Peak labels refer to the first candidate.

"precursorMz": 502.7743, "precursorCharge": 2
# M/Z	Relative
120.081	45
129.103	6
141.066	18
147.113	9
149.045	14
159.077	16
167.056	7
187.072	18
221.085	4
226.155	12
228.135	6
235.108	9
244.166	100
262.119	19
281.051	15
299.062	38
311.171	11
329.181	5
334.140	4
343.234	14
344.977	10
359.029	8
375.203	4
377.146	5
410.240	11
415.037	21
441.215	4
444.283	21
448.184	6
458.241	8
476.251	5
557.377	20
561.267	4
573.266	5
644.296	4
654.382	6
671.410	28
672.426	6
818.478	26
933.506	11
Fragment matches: [(147.113, "y1 +K"), (244.166, "y2 +P"), (343.234, "y3 +V"), (444.283, "y4 +T"), (671.410, "y6 +NI"), (818.478, "y7 +F"), (933.506, "y8 +D"), (187.072, "b2 +AD"), (334.140, "b3 +F"), (448.184, "b4 +N"), (561.267, "b5 +I"), (129.103, "y1-H2O"), (226.155, "y2-H2O"), (654.382, "y6-NH3"), (159.077, "a2"), (228.135, "internal NI"), (262.119, "internal FN"), (311.171, "internal NIT-H2O"), (329.181, "internal NIT"), (375.203, "internal FNI"), (377.146, "internal DFN"), (476.251, "internal FNIT"), (120.081, "immonium F")]
Top candidate: ADFNITVPK
Probability correct: 99%
Calculated mass: 1003.5338 Da | Precursor error: +0.2 ppm | Matched intensity: 65% | Backbone bonds with an ion: 8 of 8 | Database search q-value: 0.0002 | Order not shown by the fragments: none

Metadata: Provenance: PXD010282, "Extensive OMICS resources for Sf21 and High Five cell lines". Organisms in this study: Spodoptera frugiperda and Trichoplusia ni. Recorded for this sample: strain: High Five; material: cells; extract: tryptic peptides, high pH reversed-phase prefractionated; method: MaxQuant Andromeda peak list, HCD FTMS. The protease used was trypsin. These are deconvoluted peaks, so an ion of higher charge, the precursor included, can appear at its 1+ m/z.